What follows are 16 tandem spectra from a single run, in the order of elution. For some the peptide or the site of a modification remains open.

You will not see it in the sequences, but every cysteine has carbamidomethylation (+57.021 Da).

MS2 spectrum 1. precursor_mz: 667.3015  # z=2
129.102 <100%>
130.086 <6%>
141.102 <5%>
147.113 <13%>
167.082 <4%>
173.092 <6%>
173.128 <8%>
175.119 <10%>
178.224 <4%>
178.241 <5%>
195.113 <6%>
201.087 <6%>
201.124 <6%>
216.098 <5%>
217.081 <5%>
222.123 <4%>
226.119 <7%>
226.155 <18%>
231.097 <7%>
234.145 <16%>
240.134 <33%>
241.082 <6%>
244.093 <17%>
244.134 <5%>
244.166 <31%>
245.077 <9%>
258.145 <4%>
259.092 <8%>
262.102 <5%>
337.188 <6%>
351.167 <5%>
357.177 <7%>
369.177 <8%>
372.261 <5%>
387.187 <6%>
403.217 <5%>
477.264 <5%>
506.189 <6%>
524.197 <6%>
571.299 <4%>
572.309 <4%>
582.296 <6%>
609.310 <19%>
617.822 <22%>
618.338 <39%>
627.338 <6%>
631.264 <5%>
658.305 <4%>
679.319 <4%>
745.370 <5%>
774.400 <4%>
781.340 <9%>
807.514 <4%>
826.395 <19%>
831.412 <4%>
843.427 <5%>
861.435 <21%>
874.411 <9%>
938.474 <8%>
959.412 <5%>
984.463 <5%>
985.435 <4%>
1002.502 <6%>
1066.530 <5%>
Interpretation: SSSISS[Phospho]IDKDSK (85%) or SSSIS[Phospho]SIDKDSK (10%)
Error: +5.6 ppm; Explained intensity: 32%
Peak labels, assuming the first:
- 147.113: y(1) +K
- 234.145: y(2) +S
- 477.264: y(4) +KD
- 959.412: y(8)
- 262.102: b(3) +SSS
- 985.435: b(9)
- 129.102: y(1)-H2O
- 130.086: y(1)-NH3
- 774.400: y(7)-H3PO4
- 861.435: y(8)-H3PO4
- 244.093: b(3)-H2O
- 357.177: b(4)-H2O
- 658.305: prec-H2O²⁺

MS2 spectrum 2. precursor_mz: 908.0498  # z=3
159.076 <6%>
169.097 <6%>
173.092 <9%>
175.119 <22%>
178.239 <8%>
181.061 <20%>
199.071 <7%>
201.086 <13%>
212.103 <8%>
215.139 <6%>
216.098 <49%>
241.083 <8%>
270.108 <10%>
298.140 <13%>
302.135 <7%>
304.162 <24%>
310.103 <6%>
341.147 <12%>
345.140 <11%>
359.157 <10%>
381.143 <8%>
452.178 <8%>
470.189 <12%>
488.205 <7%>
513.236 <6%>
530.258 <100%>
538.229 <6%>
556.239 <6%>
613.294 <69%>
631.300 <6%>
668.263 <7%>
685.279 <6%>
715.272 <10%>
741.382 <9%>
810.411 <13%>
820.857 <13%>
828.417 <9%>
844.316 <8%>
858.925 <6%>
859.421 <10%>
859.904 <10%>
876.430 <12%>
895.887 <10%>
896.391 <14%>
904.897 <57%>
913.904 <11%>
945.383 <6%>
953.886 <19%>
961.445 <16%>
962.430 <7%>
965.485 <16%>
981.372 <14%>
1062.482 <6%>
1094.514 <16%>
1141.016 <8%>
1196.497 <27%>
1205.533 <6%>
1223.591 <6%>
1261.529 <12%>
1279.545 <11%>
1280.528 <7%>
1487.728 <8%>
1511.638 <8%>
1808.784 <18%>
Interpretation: SQEGTAEIPAECQEEHSKT[Phospho]PEER (85%) or SQEGTAEIPAECQEEHS[Phospho]KTPEER (15%)
Error: +1.8 ppm; Explained intensity: 61%
Peak labels, assuming the first:
- 175.119: y(1) +R
- 304.162: y(2) +E
- 530.258: y(4) +PE
- 953.886: y(15)²⁺
- 216.098: b(2) +SQ
- 345.140: b(3) +E
- 513.236: y(4)-NH3
- 613.294: y(5)-H3PO4
- 741.382: y(6)-H3PO4
- 828.417: y(7)-H3PO4
- 965.485: y(8)-H3PO4
- 1094.514: y(9)-H3PO4
- 820.857: y(13)-H3PO4²⁺
- 1808.784: y(15)-H3PO4
- 904.897: y(15)-H3PO4²⁺
- 961.445: y(16)-H3PO4²⁺
- 199.071: b(2)-NH3
- 556.239: b(6)-H2O
- 685.279: b(7)-H2O
- 159.076: internal GT
- 169.097: internal PA
- 173.092: internal TA
- 201.086: internal AE
- 298.140: internal PAE
- 302.135: internal TAE
- 359.157: internal EGTA
- 715.272: internal PAECQE

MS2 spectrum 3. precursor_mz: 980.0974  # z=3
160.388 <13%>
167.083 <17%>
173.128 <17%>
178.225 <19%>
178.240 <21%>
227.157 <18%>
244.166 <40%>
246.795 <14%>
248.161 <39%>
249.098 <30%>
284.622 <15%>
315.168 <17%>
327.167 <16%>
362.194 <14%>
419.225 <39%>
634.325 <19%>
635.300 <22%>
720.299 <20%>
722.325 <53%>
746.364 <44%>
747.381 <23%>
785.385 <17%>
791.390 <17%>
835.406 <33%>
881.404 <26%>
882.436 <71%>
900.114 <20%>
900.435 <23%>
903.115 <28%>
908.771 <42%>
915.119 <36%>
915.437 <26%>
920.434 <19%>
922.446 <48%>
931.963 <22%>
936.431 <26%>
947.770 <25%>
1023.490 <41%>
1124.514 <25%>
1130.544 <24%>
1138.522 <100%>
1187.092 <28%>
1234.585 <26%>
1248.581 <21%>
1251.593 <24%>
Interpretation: LSTS[Phospho]PATRDEAAS[Phospho]PGAKDTSLSSEGNTK (40%) or LS[Phospho]TS[Phospho]PATRDEAASPGAKDTSLSSEGNTK (15%) or LS[Phospho]TSPATRDEAAS[Phospho]PGAKDTSLSSEGNTK (10%) or LST[Phospho]S[Phospho]PATRDEAASPGAKDTSLSSEGNTK (5%)
Peak labels, assuming the first:
- 248.161: y(2) +TK
- 419.225: y(4) +GN
- 635.300: y(6) +SE
- 722.325: y(7) +S
- 835.406: y(8) +L
- 922.446: y(9) +S
- 1023.490: y(10) +T
- 1138.522: y(11) +D
- 746.364: y(15)²⁺
- 720.299: b(7)-H2O
- 173.128: a(2)
- 315.168: internal AKD

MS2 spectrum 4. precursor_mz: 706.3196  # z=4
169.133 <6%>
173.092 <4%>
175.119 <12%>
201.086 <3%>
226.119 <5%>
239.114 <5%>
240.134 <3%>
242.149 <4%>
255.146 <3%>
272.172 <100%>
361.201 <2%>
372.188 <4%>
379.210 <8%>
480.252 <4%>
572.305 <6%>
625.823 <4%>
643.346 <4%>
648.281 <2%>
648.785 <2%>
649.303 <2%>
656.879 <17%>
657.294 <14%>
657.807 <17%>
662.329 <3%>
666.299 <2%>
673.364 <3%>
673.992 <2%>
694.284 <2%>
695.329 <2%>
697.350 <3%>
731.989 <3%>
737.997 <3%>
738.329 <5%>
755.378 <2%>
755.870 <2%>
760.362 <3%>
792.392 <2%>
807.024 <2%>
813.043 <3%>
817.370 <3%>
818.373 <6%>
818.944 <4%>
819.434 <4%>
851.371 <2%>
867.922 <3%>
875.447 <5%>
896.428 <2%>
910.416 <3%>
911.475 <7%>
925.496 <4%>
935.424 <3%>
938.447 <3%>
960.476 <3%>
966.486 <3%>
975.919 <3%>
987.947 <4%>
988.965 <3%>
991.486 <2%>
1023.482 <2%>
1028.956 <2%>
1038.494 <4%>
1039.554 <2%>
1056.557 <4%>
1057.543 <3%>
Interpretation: LQHTGPADDGATRS[Phospho]PSIDS[Phospho]IQKDPR (40%) or LQHTGPADDGATRS[Phospho]PS[Phospho]IDSIQKDPR (30%) or LQHTGPADDGAT[Phospho]RSPSIDS[Phospho]IQKDPR (5%)
Peak labels, assuming the first:
- 175.119: y(1) +R
- 272.172: y(2) +P
- 643.346: y(5) +QKD
- 242.149: b(2) +LQ
- 379.210: b(3) +H
- 480.252: b(4) +T
- 935.424: b(9)
- 255.146: y(2)-NH3
- 361.201: b(3)-H2O
- 695.329: b(14)-H3PO4²⁺
- 226.119: internal GPA
- 372.188: internal QKD

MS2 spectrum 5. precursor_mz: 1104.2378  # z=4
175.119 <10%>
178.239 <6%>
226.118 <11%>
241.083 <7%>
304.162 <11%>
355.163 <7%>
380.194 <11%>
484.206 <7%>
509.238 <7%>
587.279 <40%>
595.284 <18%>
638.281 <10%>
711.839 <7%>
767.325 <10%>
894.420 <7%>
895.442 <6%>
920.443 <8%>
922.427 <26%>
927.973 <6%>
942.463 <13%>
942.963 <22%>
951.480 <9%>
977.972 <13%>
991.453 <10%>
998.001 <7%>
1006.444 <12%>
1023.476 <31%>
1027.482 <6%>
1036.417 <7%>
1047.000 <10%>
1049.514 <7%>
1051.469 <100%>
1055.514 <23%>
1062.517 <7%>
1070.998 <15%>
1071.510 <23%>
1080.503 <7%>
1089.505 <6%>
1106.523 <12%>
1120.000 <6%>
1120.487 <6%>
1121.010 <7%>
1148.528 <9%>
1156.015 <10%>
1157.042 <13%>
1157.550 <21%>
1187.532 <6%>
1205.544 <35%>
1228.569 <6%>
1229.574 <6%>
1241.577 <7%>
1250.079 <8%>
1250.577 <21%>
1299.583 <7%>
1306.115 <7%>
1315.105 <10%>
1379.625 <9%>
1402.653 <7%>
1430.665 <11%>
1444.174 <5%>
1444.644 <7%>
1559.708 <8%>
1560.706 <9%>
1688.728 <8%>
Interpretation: [Gln->pyro-Glu]-QTPERPTEEPGPQEEEGETAGEAPQVHHAATERTS[Phospho]PGEER (70%) or [Gln->pyro-Glu]-QTPERPTEEPGPQEEEGETAGEAPQVHHAATERT[Phospho]SPGEER (10%) or [Gln->pyro-Glu]-QTPERPTEEPGPQEEEGETAGEAPQVHHAAT[Phospho]ERTSPGEER (10%)
Peak labels, assuming the first:
- 175.119: y(1) +R
- 304.162: y(2) +E
- 587.279: y(5) +PGE
- 991.453: y(17)²⁺
- 1120.000: y(20)²⁺ +GEA
- 595.284: b(5)
- 922.427: b(8) +PTE
- 1051.469: b(9) +E
- 1148.528: b(10) +P
- 1205.544: b(11) +G
- 1430.665: b(13) +PQ
- 1559.708: b(14) +E
- 1688.728: b(15) +E
- 711.839: y(13)-H3PO4²⁺
- 942.463: y(17)-H3PO4²⁺
- 977.972: y(18)-H3PO4²⁺
- 1106.523: y(21)-H3PO4²⁺
- 1250.079: y(24)-H3PO4²⁺
- 1187.532: b(11)-H2O
- 1023.476: a(9)
- 1402.653: a(13)
- 226.118: internal PQ
- 355.163: internal PQE
- 380.194: internal PGPQ
- 484.206: internal PQEE
- 509.238: internal PGPQE
- 638.281: internal PGPQEE
- 942.963: y(17)-H3PO4²⁺ 13C
- 1250.577: y(24)-H3PO4²⁺ 13C
- 1560.706: b(14) 13C

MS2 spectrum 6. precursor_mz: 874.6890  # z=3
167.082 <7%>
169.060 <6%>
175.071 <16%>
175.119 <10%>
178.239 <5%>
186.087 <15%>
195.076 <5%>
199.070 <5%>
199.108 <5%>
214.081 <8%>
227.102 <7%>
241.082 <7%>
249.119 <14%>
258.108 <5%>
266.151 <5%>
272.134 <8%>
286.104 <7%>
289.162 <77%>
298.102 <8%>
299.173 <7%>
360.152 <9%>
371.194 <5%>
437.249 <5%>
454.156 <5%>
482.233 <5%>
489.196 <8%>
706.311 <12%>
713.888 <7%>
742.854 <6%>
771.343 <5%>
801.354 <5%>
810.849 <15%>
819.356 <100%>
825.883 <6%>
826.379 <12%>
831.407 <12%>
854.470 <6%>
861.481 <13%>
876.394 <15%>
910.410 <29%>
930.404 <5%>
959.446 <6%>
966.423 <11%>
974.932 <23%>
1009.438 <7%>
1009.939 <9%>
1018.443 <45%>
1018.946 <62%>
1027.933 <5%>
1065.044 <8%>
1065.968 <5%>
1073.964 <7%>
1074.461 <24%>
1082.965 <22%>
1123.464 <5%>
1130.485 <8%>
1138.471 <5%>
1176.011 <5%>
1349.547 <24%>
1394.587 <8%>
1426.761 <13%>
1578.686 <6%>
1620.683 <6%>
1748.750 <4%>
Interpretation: SSGQESES[Phospho]IPEYTAEEEREDNR (90%)
Error: +1.9 ppm; Explained intensity: 61%
Peak labels:
- 175.119: y(1) +R
- 289.162: y(2) +N
- 706.311: y(11)²⁺
- 819.356: y(13)²⁺ +PE
- 175.071: b(2) +SS
- 360.152: b(4) +GQ
- 489.196: b(5) +E
- 272.134: y(2)-NH3
- 801.354: y(6)-NH3
- 1130.485: y(9)-NH3
- 1394.587: y(11)-NH3
- 1620.683: y(13)-NH3
- 810.849: y(13)-NH3²⁺
- 910.410: y(15)-H3PO4²⁺
- 974.932: y(16)-H3PO4²⁺
- 1018.443: y(17)-H3PO4²⁺
- 1082.965: y(18)-H3PO4²⁺
- 214.081: b(3)-H2O
- 186.087: internal GQ
- 199.108: internal PE-CO
- 227.102: internal PE
- 258.108: internal QE
- 1018.946: y(17)-H3PO4²⁺ 13C

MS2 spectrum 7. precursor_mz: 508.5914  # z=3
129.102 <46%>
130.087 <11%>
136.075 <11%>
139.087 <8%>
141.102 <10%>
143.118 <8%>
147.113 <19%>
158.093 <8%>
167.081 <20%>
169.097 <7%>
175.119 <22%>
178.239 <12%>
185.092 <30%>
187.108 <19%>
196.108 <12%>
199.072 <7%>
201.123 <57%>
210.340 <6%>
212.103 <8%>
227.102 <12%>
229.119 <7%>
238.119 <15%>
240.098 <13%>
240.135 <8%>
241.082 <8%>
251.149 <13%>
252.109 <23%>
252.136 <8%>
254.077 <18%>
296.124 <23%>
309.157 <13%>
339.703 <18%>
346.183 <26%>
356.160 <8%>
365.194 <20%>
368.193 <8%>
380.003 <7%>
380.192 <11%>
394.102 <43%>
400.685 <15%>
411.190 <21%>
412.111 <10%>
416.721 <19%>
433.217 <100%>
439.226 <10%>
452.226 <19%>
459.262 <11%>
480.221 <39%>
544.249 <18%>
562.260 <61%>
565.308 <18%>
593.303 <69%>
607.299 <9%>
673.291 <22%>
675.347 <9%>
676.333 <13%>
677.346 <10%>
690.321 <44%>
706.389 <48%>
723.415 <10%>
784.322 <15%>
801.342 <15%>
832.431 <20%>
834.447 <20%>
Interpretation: DLNHLLQQESGNR (99%)
Error: +2.3 ppm; Explained intensity: 52%; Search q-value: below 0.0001
Peak labels:
- 175.119: y(1) +R
- 346.183: y(3) +GN
- 433.217: y(4) +S
- 562.260: y(5) +E
- 690.321: y(6) +Q
- 229.119: b(2) +DL
- 480.221: b(4) +NH
- 593.303: b(5) +L
- 706.389: b(6) +L
- 834.447: b(7) +Q
- 158.093: y(1)-NH3
- 544.249: y(5)-H2O
- 673.291: y(6)-NH3
- 801.342: y(7)-NH3
- 400.685: y(7)-H2O²⁺
- 201.123: a(2)
- 452.226: a(4)
- 565.308: a(5)
- 251.149: internal HL
- 252.109: internal NH
- 365.194: internal LNH

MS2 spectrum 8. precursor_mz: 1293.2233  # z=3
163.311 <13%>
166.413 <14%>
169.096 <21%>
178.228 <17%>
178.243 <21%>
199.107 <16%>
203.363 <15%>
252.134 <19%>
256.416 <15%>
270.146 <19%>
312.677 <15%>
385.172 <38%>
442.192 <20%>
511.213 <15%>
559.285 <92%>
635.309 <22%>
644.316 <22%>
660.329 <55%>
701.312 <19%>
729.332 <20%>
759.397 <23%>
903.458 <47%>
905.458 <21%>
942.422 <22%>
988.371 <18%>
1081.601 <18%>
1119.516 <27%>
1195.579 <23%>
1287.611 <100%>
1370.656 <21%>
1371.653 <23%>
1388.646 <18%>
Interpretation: unassigned

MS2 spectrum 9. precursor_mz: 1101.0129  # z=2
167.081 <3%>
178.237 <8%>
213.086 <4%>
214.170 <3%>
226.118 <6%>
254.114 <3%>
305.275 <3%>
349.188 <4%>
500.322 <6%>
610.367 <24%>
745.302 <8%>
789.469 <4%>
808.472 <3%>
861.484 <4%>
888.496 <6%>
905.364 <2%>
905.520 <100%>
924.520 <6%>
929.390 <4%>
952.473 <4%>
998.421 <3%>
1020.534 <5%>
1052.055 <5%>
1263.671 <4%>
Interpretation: SLS[Phospho]PSPDSSTAADPPTPPQLR (30%) or SLSPS[Phospho]PDSSTAADPPTPPQLR (25%) or SLSPSPDSS[Phospho]TAADPPTPPQLR (15%) or SLSPSPDS[Phospho]STAADPPTPPQLR (10%)
Peak labels, assuming the first:
- 610.367: y(5)
- 808.472: y(7) +PT
- 905.520: y(8) +P
- 1263.671: y(12)
- 888.496: y(8)-NH3
- 213.086: internal PD
- 226.118: internal PQ

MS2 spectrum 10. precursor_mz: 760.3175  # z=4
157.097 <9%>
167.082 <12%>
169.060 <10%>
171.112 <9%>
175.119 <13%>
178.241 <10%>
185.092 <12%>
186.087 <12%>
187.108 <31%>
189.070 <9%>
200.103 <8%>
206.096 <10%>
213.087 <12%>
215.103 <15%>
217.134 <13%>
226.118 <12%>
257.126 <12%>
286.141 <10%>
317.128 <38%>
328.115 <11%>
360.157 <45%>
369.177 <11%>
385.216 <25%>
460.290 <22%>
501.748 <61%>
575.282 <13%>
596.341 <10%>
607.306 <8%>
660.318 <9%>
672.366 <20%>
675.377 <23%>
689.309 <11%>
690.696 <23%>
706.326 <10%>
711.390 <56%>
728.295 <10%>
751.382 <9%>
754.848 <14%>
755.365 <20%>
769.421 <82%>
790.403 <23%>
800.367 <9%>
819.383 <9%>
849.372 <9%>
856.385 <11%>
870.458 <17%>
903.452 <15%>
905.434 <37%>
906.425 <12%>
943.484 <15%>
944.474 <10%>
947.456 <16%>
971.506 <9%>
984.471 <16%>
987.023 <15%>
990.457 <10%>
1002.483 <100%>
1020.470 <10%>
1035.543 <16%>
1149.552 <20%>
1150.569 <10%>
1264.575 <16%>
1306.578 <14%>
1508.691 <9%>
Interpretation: MGQAGS[Phospho]TIS[Phospho]NSHAQPFDFPDDSQNAKK (20%) or MGQAGS[Phospho]TISNS[Phospho]HAQPFDFPDDSQNAKK (20%) or MGQAGSTIS[Phospho]NS[Phospho]HAQPFDFPDDSQNAKK (15%) or MGQAGST[Phospho]ISNS[Phospho]HAQPFDFPDDSQNAKK (10%)
Peak labels, assuming the first:
- 460.290: y(4)
- 675.377: y(6) +SQ
- 790.403: y(7) +D
- 905.434: y(8) +D
- 1002.483: y(9) +P
- 501.748: y(9)²⁺
- 1149.552: y(10) +F
- 575.282: y(10)²⁺
- 1264.575: y(11) +D
- 706.326: y(12)²⁺ +F
- 1508.691: y(13) +P
- 754.848: y(13)²⁺
- 189.070: b(2) +MG
- 317.128: b(3) +Q
- 984.471: y(9)-H2O
- 257.126: internal GQA
- 328.115: internal PDD
- 360.157: internal PFD

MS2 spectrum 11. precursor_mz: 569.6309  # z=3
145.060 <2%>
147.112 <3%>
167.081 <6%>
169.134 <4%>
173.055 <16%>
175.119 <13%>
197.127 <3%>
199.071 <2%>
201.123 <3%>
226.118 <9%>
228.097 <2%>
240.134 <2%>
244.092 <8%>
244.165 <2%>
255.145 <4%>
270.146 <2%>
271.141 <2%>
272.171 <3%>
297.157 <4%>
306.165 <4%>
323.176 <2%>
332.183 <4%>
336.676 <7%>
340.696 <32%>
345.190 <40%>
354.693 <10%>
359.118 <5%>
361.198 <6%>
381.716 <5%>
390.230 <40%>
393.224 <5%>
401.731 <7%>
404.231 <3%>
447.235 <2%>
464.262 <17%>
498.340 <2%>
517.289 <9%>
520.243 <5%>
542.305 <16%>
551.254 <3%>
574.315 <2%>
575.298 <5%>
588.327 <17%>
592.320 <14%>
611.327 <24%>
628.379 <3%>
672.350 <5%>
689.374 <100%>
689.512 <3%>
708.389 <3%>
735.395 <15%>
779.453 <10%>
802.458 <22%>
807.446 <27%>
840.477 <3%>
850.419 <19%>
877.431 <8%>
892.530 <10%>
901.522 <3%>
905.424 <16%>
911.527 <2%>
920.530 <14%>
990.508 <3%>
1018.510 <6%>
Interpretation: RLASNS[Phospho]PVLPQAFAR (99%)
Error: +2.6 ppm; Explained intensity: 60%; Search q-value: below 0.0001
Peak labels:
- 175.119: y(1) +R
- 393.224: y(3) +FA
- 464.262: y(4) +A
- 592.320: y(5) +Q
- 689.374: y(6) +P
- 345.190: y(6)²⁺
- 802.458: y(7) +L
- 401.731: y(7)²⁺
- 901.522: y(8) +V
- 542.305: b(5)
- 905.424: b(8) +S[Phospho]PV
- 1018.510: b(9) +L
- 447.235: y(4)-NH3
- 575.298: y(5)-NH3
- 672.350: y(6)-NH3
- 336.676: y(6)-NH3²⁺
- 611.327: b(6)-H3PO4
- 306.165: b(6)-H3PO4²⁺
- 354.693: b(7)-H3PO4²⁺
- 807.446: b(8)-H3PO4
- 404.231: b(8)-H3PO4²⁺
- 920.530: b(9)-H3PO4
- 877.431: a(8)
- 990.508: a(9)
- 169.134: internal PV-CO
- 197.127: internal PV
- 226.118: internal PQ
- 297.157: internal PQA

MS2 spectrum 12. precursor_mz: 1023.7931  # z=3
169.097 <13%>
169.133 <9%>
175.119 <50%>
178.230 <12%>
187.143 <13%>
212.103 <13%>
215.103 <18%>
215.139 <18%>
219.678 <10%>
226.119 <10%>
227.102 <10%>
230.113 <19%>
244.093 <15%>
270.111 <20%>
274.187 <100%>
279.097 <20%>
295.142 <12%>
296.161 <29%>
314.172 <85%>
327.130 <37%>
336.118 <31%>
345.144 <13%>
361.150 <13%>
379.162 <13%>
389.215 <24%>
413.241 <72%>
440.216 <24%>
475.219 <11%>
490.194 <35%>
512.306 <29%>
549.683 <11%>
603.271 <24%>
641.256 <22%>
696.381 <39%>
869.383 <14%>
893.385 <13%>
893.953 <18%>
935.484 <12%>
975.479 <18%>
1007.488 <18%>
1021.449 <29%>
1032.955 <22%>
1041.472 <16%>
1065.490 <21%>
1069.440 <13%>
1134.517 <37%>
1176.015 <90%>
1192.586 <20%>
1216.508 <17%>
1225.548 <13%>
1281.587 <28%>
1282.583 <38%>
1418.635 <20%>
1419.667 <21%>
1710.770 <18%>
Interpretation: YDGATIVPGDQGADYQHFIQQCTDDVR (90%)
Error: +0.1 ppm; Explained intensity: 35%; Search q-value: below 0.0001
Peak labels:
- 175.119: y(1) +R
- 274.187: y(2) +V
- 389.215: y(3) +D
- 893.385: y(7)
- 1134.517: y(9) +IQ
- 1281.587: y(10) +F
- 1418.635: y(11) +H
- 279.097: b(2) +YD
- 336.118: b(3) +G
- 490.194: b(5)-H2O
- 603.271: b(6)-H2O
- 212.103: internal GAT-H2O
- 230.113: internal GAT
- 244.093: internal DGA
- 270.111: internal PGD
- 1282.583: y(10) 13C

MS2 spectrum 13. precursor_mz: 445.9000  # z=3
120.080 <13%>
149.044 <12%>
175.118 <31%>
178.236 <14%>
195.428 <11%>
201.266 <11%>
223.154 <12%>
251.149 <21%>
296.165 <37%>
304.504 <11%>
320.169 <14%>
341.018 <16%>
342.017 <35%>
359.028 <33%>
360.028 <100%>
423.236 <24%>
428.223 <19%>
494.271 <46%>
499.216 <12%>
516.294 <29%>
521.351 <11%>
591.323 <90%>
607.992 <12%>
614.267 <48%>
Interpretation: HIS[Phospho]LTLPATFR (95%)
Error: +2.5 ppm; Explained intensity: 51%; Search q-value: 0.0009
Peak labels:
- 175.118: y(1) +R
- 423.236: y(3) +TF
- 494.271: y(4) +A
- 591.323: y(5) +P
- 296.165: y(5)²⁺
- 251.149: b(2) +HI
- 320.169: b(3)-H3PO4
- 614.267: b(5)-H2O
- 223.154: a(2)
- 120.080: immonium F

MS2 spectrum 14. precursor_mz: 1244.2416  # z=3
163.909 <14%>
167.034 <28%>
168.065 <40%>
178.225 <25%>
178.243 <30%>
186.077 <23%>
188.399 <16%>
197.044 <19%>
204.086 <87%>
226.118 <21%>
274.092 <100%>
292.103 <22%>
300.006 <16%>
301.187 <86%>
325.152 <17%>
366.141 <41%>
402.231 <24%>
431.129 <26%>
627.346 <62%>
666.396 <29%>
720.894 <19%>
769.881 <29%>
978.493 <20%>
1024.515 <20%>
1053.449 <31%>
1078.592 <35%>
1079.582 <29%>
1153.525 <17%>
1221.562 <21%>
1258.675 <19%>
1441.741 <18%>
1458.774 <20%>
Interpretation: AMVADNSVGDIES[Phospho]PVTPSTPGSPPVS[Phospho]PGPLSPGATPGK (15%) or AMVADNSVGDIESPVT[Phospho]PSTPGSPPVS[Phospho]PGPLSPGATPGK (15%) or AMVADNSVGDIESPVTPST[Phospho]PGSPPVS[Phospho]PGPLSPGATPGK (10%) or AMVADNS[Phospho]VGDIESPVTPSTPGSPPVS[Phospho]PGPLSPGATPGK (10%)
Peak labels, assuming the first:
- 301.187: y(3) +PGK
- 402.231: y(4) +T
- 627.346: y(7) +PGA
- 1078.592: y(12)
- 769.881: y(16)²⁺
- 720.894: y(16)-H3PO4²⁺
- 226.118: internal PGA

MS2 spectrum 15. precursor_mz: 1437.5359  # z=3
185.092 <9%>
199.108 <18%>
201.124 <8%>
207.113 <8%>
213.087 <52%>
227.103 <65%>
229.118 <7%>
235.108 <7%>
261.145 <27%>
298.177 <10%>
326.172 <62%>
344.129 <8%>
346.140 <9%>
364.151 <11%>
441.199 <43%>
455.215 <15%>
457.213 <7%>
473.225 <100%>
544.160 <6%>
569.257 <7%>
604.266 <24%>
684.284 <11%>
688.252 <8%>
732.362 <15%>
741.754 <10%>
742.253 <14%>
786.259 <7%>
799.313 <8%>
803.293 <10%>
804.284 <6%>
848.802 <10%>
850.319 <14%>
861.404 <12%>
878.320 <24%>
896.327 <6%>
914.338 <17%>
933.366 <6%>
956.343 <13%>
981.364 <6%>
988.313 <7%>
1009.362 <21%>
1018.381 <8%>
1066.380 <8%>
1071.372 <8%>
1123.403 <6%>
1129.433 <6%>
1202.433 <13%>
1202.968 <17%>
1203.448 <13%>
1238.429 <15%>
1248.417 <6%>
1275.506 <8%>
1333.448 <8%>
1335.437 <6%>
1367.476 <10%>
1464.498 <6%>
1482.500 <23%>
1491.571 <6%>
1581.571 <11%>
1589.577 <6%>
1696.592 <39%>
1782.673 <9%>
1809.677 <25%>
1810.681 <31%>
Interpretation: FSEMMDHMGGDEDVDLPEVDGADDDSQDS[Phospho]DDEKMPDLE (90%) or FSEMMDHMGGDEDVDLPEVDGADDDS[Phospho]QDSDDEKMPDLE (10%)
Error: +5.1 ppm; Explained intensity: 78%; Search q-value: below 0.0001
Peak labels, assuming the first:
- 261.145: y(2) +LE
- 473.225: y(4) +PD
- 604.266: y(5) +M
- 732.362: y(6) +K
- 861.404: y(7) +E
- 235.108: b(2) +FS
- 364.151: b(3) +E
- 878.320: b(7)
- 1009.362: b(8) +M
- 1066.380: b(9) +G
- 1123.403: b(10) +G
- 1238.429: b(11) +D
- 1367.476: b(12) +E
- 1482.500: b(13) +D
- 741.754: b(13)²⁺
- 1581.571: b(14) +V
- 1696.592: b(15) +D
- 848.802: b(15)²⁺
- 1809.677: b(16) +L
- 455.215: y(4)-H2O
- 1275.506: y(11)-H3PO4
- 346.140: b(3)-H2O
- 1464.498: b(13)-H2O
- 207.113: a(2)
- 850.319: a(7)
- 981.364: a(8)
- 185.092: internal PD-CO
- 199.108: internal PE-CO
- 201.124: internal DL-CO
- 213.087: internal PD
- 227.103: internal PE
- 229.118: internal DL
- 326.172: internal DLP
- 344.129: internal MPD
- 441.199: internal PEVD
- 457.213: internal MPDL
- 569.257: internal PEVDGA
- 742.253: b(13)²⁺ 13C
- 1810.681: b(16) 13C

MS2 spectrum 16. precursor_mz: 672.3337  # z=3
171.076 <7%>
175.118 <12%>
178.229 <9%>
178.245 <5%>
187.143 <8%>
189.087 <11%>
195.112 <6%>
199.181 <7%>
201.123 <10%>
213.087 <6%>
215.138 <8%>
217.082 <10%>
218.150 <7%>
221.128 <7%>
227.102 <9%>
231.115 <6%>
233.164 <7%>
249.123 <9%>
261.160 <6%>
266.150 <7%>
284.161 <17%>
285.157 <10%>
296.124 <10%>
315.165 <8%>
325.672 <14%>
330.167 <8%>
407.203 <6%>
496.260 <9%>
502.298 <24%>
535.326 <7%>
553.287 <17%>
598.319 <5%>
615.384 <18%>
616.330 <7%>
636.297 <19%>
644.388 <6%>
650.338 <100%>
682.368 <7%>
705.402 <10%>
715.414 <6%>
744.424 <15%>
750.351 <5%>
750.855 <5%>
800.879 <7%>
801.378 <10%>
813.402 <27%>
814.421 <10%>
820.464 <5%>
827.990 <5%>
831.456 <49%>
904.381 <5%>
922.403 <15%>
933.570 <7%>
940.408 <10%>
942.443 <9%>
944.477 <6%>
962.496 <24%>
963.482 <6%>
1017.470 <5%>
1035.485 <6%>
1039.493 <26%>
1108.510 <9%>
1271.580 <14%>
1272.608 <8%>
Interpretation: FTLSCTETLMSELGNIAK (90%)
Error: +2.1 ppm; Explained intensity: 29%; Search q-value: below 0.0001
Peak labels:
- 218.150: y(2) +AK
- 502.298: y(5) +GNI
- 615.384: y(6) +L
- 744.424: y(7) +E
- 831.456: y(8) +S
- 962.496: y(9) +M
- 249.123: b(2) +FT
- 940.408: b(8)
- 201.123: y(2)-NH3
- 231.115: b(2)-H2O
- 922.403: b(8)-H2O
- 1035.485: b(9)-H2O
- 221.128: a(2)
- 285.157: internal LGN
- 330.167: internal SEL

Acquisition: Source organism: Mus musculus. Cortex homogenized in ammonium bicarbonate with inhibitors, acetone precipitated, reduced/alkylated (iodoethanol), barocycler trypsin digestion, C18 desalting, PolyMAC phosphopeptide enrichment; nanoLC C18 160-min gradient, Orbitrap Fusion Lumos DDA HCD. Sample details: strain: C57; material: sensorimotor cortex homogenate; treatment: alpha-synuclein preformed fibrils; time: 3 months post-injection; extract: phosphopeptide enrichment (PolyMAC). The proteins were cleaved with trypsin. The spectra come from Orbitrap Fusion Lumos, and fragmentation was by HCD.